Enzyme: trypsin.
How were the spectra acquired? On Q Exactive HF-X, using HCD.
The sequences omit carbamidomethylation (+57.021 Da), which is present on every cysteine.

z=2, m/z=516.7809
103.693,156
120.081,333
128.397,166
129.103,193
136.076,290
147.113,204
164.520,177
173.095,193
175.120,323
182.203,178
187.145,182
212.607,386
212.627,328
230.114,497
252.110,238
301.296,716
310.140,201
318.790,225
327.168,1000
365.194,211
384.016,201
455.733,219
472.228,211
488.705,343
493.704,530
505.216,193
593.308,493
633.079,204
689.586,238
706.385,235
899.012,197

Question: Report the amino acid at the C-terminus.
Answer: It is asparagine (N).

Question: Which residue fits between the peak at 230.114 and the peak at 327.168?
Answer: Gap of 97.054 observed, consistent with residue mass 97.053 for proline (P).

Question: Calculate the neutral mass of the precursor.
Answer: Evaluating 2 × (m/z − 1.00728) gives 1031.547 Da.

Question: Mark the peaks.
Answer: 230.114 -> y2 | 252.110 -> b2 | 310.140 -> y3-17 | 327.168 -> y3 | 365.194 -> b3 | 593.308 -> b5 | 706.385 -> b6

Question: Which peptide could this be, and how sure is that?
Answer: {"NHLVEIPPN": "very strong, 99%"}

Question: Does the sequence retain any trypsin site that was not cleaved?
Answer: There are none.